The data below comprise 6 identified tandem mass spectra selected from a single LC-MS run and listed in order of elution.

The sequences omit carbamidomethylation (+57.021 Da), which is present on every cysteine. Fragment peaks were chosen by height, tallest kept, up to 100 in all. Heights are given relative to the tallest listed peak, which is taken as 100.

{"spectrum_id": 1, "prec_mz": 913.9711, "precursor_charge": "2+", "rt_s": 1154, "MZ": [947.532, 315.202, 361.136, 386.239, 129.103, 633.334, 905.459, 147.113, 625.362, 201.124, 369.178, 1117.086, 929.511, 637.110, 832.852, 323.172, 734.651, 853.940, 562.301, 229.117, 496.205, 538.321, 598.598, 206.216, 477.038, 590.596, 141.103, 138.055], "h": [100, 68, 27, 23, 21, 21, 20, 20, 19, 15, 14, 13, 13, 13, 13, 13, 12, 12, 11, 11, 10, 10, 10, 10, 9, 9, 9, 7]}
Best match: EVTGSDYKPGPAPAAAPAK
Confidence: 90%
Chemical formula: C81H127N21O27 | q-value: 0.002
Explained peaks:
- 947.53: y11
- 315.20: y3
- 361.14: internal-TGSD
- 386.24: y4
- 129.10: y1-H2O
- 905.46: precursor-NH3^2+
- 147.11: y1
- 625.36: y7
- 201.12: a2
- 369.18: b4-H2O
- 323.17: internal-PGPA
- 229.12: b2
- 538.32: y12^2+

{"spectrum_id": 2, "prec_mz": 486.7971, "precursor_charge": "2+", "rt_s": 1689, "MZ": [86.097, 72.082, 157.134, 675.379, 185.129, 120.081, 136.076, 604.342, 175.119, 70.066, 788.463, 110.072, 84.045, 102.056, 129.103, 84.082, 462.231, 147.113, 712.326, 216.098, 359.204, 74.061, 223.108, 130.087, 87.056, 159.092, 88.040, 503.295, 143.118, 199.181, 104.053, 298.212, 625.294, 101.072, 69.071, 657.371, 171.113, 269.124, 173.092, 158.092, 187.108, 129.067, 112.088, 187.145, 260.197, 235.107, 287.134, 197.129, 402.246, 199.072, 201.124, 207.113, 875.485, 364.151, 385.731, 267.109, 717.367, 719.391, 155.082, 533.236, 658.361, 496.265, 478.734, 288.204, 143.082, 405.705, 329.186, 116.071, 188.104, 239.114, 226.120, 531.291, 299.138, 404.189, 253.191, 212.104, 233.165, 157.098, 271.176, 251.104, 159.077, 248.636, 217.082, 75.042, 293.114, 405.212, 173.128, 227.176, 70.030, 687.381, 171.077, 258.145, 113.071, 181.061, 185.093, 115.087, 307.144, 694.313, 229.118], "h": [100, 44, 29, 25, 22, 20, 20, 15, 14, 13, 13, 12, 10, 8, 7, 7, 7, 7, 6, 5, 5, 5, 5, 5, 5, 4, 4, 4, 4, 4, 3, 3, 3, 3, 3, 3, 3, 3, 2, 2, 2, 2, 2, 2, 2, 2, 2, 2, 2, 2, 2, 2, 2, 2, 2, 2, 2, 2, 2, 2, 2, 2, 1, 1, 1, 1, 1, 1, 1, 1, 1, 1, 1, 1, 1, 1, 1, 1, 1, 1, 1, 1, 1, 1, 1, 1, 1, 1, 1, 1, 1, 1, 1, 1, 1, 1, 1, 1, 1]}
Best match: ALIATSQLR
Confidence: 99%
Chemical formula: C42H77N13O13 | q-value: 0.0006
Explained peaks:
- 86.10: imm(L/I)
- 157.13: a2
- 675.38: y6
- 185.13: b2
- 604.34: y5
- 175.12: y1
- 788.46: y7
- 84.05: imm(Q-NH3)
- 216.10: internal-SQ
- 74.06: imm(T)
- 503.30: y4
- 199.18: internal-LI-CO
- 298.21: b3
- 101.07: imm(Q)
- 657.37: y6-H2O
- 173.09: internal-AT
- 158.09: y1-NH3
- 112.09: imm(R-NH3)
- 385.73: y7-H2O^2+
- 155.08: internal-AT-H2O
- 288.20: y2
- 329.19: y6-H2O^2+
- 188.10: internal-SQ-CO
- 271.18: y2-NH3
- 227.18: internal-LI

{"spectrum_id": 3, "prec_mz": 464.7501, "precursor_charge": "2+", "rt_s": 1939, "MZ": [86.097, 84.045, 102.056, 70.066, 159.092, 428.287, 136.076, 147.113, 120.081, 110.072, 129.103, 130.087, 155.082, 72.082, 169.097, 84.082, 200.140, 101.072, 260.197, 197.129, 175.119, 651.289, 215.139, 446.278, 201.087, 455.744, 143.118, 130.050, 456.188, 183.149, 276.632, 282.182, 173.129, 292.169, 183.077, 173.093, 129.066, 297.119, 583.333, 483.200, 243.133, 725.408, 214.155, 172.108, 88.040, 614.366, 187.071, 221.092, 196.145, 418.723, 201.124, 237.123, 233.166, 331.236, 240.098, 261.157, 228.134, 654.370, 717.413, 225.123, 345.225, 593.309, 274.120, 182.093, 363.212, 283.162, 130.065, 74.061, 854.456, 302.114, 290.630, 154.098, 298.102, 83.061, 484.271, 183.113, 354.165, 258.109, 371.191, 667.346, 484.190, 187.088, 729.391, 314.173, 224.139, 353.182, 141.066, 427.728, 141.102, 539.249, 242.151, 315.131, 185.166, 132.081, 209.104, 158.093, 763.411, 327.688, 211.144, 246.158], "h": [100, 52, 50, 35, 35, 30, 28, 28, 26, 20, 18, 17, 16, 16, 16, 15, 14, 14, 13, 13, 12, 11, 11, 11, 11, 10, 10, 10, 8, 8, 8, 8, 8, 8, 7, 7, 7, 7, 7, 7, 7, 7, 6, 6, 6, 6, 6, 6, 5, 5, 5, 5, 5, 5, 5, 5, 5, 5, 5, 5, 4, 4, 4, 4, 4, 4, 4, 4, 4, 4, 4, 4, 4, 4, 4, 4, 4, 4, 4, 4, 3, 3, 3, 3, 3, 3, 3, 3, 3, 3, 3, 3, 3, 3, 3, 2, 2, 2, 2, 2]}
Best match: QADWPAIK
Confidence: 98%
Chemical formula: C43H65N11O12 | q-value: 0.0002
Explained peaks:
- 86.10: imm(L/I)
- 84.05: imm(Q-NH3)
- 70.07: imm(P)
- 159.09: imm(W)
- 428.29: y4
- 147.11: y1
- 129.10: y1-H2O
- 130.09: y1-NH3
- 84.08: imm(K-NH3)
- 101.07: a1
- 260.20: y2
- 651.29: b6-H2O
- 455.74: precursor-H2O^2+
- 282.18: internal-PAI
- 183.08: b2-NH3
- 297.12: b3-H2O
- 483.20: b4-H2O
- 172.11: a2
- 88.04: imm(D)
- 614.37: y5
- 331.24: y3
- 182.09: b2-H2O
- 298.10: b3-NH3
- 729.39: y6
- 315.13: b3

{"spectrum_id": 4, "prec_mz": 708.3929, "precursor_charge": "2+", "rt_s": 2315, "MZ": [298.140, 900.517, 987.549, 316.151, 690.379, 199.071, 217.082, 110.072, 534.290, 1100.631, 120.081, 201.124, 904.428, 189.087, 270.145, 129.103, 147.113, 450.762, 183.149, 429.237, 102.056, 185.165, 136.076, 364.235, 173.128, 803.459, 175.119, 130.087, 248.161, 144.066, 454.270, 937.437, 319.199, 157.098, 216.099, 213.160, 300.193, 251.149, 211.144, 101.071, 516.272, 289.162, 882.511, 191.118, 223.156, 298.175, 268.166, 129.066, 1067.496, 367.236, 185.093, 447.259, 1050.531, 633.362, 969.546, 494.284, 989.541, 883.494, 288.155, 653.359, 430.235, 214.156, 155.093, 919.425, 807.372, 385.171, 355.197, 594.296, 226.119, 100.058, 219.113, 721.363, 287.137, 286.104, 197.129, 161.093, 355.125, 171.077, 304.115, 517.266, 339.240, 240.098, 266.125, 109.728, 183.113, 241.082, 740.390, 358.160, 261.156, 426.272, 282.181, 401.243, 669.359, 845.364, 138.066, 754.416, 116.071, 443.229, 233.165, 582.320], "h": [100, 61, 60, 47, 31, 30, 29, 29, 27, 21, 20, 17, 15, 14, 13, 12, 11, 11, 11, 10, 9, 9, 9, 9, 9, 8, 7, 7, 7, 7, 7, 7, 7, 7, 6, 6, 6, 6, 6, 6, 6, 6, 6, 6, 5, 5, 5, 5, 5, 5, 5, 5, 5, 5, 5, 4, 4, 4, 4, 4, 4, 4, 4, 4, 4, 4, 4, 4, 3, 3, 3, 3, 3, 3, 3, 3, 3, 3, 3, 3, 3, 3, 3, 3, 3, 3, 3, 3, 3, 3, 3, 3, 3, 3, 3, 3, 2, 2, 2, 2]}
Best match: DTVISPIGVSQATK
Confidence: 99%
Chemical formula: C61H106N16O22 | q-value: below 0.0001
Explained peaks:
- 298.14: b3-H2O
- 900.52: y9
- 987.55: y10
- 316.15: b3
- 690.38: y7
- 199.07: b2-H2O
- 217.08: b2
- 534.29: y5
- 1100.63: y11
- 201.12: internal-TV
- 189.09: a2
- 129.10: y1-H2O
- 147.11: y1
- 450.76: y9^2+
- 183.15: internal-PI-CO
- 429.24: b4
- 185.17: internal-VI-CO
- 173.13: internal-TV-CO
- 803.46: y8
- 130.09: y1-NH3
- 248.16: y2
- 454.27: internal-PIGVS
- 319.20: y3
- 157.10: internal-GV
- 216.10: internal-SQ
- 213.16: internal-VI
- 300.19: internal-VIS
- 211.14: internal-PI
- 101.07: imm(Q)
- 516.27: b5
- 882.51: y9-H2O
- 298.18: internal-ISP
- 268.17: internal-PIG
- 367.24: internal-PIGV
- 185.09: internal-SP
- 447.26: y4
- 633.36: y6
- 969.55: y10-H2O
- 494.28: y10^2+
- 883.49: y9-NH3
- 288.16: a3
- 430.24: y4-NH3
- 355.20: internal-SPIG
- 287.14: internal-SQA
- 517.27: y5-NH3
- 183.11: internal-TV-H2O
- 282.18: internal-VIS-H2O
- 401.24: a4

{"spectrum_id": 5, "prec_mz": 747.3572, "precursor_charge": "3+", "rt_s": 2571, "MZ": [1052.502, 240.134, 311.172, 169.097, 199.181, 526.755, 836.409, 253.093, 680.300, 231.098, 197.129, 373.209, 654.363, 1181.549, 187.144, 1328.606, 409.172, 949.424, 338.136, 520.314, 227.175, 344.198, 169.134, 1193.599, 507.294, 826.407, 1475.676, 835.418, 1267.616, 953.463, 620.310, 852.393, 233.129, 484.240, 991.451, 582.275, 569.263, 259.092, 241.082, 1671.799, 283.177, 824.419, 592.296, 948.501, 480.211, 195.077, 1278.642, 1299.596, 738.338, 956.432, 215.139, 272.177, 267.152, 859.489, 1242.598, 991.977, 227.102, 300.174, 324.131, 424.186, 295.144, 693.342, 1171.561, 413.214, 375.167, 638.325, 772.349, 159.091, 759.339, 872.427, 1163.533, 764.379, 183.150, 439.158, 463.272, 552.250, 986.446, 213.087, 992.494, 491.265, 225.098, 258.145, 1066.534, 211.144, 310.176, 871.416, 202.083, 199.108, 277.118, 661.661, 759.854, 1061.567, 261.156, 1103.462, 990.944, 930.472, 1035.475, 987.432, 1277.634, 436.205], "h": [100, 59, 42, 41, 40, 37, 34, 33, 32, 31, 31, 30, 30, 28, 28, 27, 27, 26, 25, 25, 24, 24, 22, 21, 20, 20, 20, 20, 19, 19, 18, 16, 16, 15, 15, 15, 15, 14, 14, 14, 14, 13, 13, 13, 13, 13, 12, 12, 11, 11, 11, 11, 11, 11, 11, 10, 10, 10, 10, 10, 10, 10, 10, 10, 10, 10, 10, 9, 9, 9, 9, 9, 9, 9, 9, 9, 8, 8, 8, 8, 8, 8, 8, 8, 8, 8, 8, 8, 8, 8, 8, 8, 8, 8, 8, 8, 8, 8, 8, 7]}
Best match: EEPAAAPVFFEPETSHQPEK
Confidence: 90%
Chemical formula: C101H146N24O34 | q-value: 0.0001
Explained peaks:
- 1052.50: y9
- 240.13: internal-PAA
- 311.17: internal-PAAA
- 526.76: y9^2+
- 836.41: y14^2+
- 680.30: internal-PETSHQ
- 231.10: a2
- 373.21: y3
- 1181.55: y10
- 1328.61: y11
- 409.17: b4-H2O
- 338.14: b3-H2O
- 344.20: internal-PVF
- 507.29: internal-PAAAPV
- 826.41: y7
- 1475.68: y12
- 1267.62: b12-H2O
- 620.31: y5-H2O
- 484.24: y4-NH3
- 582.28: y10-H2O^2+
- 569.26: b6
- 259.09: b2
- 241.08: b2-H2O
- 1671.80: y14
- 480.21: b5-H2O
- 738.34: y12^2+
- 424.19: internal-FFE
- 638.33: y5
- 1163.53: y10-H2O
- 491.27: internal-PVFF
- 258.15: y2-H2O
- 1035.48: y9-NH3
Another precursor seems to contribute: DHADYGFDVTLNK (2+), giving b2 253.09, y2 261.16, b3 324.13, b4 439.16, y10 1171.56, y11 1242.60

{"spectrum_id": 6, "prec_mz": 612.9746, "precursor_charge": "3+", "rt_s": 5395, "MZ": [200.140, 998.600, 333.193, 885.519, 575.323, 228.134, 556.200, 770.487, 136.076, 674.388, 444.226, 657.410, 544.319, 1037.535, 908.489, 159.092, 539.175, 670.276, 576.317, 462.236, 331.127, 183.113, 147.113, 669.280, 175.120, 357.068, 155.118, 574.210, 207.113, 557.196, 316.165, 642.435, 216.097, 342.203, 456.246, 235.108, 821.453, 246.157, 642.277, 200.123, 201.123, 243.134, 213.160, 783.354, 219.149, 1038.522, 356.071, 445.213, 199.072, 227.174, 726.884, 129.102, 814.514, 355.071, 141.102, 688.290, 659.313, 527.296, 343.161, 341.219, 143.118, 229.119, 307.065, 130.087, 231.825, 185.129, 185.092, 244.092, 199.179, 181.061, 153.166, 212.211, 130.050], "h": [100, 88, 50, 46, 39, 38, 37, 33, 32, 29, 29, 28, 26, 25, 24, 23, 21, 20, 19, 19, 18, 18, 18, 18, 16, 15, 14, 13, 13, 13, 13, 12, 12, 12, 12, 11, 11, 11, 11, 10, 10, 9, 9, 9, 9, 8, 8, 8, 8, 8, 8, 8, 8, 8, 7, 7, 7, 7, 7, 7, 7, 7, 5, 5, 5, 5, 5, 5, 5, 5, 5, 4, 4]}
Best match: ENTNDLIESFVLEWK
Confidence: 99%
Chemical formula: C83H125N19O28 | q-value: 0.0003
Explained peaks:
- 333.19: y2
- 575.32: y4
- 556.20: b5-H2O
- 674.39: y5
- 444.23: y3-H2O
- 1037.54: y8
- 908.49: y7
- 159.09: imm(W)
- 670.28: b6-NH3
- 462.24: y3
- 331.13: internal-TND
- 147.11: y1
- 669.28: b6-H2O
- 574.21: b5
- 316.17: y2-NH3
- 216.10: a2
- 342.20: internal-DLI
- 821.45: y6
- 783.35: b7-NH3
- 445.21: y3-NH3
- 129.10: y1-H2O
- 343.16: internal-NDL
- 130.09: y1-NH3
- 244.09: b2
Another precursor seems to contribute: NILDLLANIAR (2+), giving y1 175.12, b2 228.13, y2 246.16, b3 341.22, b4 456.25, y5 544.32, y7 770.49, y8 885.52, y9 998.60

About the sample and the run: Apparently 1 µg total protein injected on a Q Exactive with a 12 cm column at room temperature; acetic acid may have been used in extraction. Proteolysis: trypsin. MS/MS fragmentation: HCD.